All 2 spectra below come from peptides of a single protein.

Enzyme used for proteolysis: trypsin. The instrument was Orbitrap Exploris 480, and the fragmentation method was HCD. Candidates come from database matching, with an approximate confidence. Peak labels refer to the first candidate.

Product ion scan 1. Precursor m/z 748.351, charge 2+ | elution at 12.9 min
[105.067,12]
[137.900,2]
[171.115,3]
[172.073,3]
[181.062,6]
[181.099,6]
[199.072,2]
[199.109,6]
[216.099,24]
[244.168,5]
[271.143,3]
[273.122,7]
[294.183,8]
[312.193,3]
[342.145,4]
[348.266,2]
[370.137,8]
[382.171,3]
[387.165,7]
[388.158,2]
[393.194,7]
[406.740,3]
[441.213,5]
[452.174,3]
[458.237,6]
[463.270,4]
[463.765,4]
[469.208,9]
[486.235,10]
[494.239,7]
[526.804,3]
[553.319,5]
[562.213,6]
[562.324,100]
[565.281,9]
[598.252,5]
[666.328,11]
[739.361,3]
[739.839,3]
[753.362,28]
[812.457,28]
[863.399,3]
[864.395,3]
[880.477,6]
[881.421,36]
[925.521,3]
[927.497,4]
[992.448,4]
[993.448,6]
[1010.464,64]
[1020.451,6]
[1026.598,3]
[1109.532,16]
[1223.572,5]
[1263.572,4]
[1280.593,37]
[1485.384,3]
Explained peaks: 1010.464 [y9], 1280.593 [y12], 881.421 [y8], 753.362 [y7], 216.099 [b2], 1109.532 [y10], 666.328 [y6], 486.235 [b5], 565.281 [y5], 469.208 [b5-NH3], 370.137 [b4-NH3], 387.165 [b4], 393.194 [y3], 494.239 [y4], 273.122 [b3], 993.448 [y9-NH3], 458.237 [a5], 441.213 [y8²⁺], 598.252 [b6-NH3], 1223.572 [y11], 992.448 [y9-H2O], 1263.572 [y12-NH3], 864.395 [y8-NH3], 271.143 [int. GNV], 172.073 [int. GN], 863.399 [y8-H2O], 739.839 [precursor-NH3²⁺], 199.072 [b2-NH3]
First choice: SQGNVEQSTATSMR - 0.99

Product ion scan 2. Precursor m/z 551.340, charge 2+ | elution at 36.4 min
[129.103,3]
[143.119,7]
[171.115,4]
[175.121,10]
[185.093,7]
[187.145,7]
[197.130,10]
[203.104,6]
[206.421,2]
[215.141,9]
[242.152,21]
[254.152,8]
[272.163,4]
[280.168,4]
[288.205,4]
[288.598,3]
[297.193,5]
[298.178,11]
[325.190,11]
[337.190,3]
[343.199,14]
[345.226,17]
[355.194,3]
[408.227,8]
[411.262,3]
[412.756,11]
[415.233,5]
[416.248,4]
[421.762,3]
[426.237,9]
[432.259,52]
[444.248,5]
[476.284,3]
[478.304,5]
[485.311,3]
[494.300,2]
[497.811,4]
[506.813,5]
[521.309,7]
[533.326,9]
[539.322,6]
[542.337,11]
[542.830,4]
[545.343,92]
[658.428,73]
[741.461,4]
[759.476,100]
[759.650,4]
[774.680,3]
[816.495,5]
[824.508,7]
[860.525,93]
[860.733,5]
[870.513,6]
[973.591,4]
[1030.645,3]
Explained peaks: 759.476 [y7], 860.525 [y8], 545.343 [y5], 658.428 [y6], 432.259 [y4], 242.152 [b3], 345.226 [y3], 343.199 [b4], 542.337 [precursor-H2O²⁺], 325.190 [b4-H2O], 175.121 [y1], 197.130 [int. LT-H2O], 215.141 [int. LT], 426.237 [b5-H2O], 254.152 [int. GLT-H2O], 143.119 [int. GL-CO], 185.093 [int. TT-H2O], 187.145 [int. LT-CO], 539.322 [b6-H2O], 203.104 [int. TT], 506.813 [y10-H2O²⁺], 478.304 [y9-H2O²⁺], 444.248 [b5], 415.233 [y4-NH3], 542.830 [precursor-NH3²⁺], 272.163 [int. GLT], 741.461 [y7-H2O], 171.115 [int. GL], 288.205 [y2], 421.762 [y8-H2O²⁺]
First choice: AGLTTLLSGLR - 0.99

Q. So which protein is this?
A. Short-chain dehydrogenase (C3Y92_01135, A0A4P6HGP2, Solidesulfovibrio carbinolicus).

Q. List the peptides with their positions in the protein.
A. SQGNVEQSTATSMR (21-34), AGLTTLLSGLR (647-657).

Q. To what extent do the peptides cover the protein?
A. 25 out of 737 residues (3%).